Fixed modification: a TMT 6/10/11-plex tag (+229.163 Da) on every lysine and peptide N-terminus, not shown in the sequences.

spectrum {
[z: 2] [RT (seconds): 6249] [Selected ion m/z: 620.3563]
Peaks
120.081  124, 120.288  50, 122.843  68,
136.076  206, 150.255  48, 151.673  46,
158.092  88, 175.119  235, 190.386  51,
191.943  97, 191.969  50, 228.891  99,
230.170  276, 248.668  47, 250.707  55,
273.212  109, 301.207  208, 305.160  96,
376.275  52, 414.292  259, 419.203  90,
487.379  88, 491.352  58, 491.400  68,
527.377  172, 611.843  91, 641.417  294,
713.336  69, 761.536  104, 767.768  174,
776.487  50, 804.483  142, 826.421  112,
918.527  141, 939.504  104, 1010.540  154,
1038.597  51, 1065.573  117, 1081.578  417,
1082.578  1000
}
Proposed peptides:
1) ALLNYNFR - 99%
Modified residues: only the fixed ones | Formula: C55[13C]4H91N14[15N]O14 | Precursor mass error: +0.5 ppm | Bond coverage: 7 of 7 | Measured neutral mass: 1238.698 Da | Order not fixed by the main ion series: none
Fragment matches:
ion	m/z
y1	175.12
y5	713.34
y6	826.42
y7	939.50
b1	301.21
b2	414.29
b3	527.38
b4	641.42
b5	804.48
b6	918.53
y1-NH3	158.09
y2-NH3	305.16
y3-NH3	419.20
a1	273.21
a5	776.49
prec-NH3 2+	611.84
immonium F	120.08
immonium Y	136.08
cleaved tag	230.17

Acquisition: The sample was sourced from Lacticaseibacillus rhamnosus. The sample: strain: BS-Pro-8 (KCTC 15876BP); material: bacterial vesicles (extracellular vesicles and cell-derived vesicles, pooled); method: TMT 6-plex, nano-LC C18, Orbitrap Exploris 480; tmt channels: extracellular vesicles and cell-derived vesicles. The proteins were cleaved with trypsin. The peptide ions were fragmented by HCD.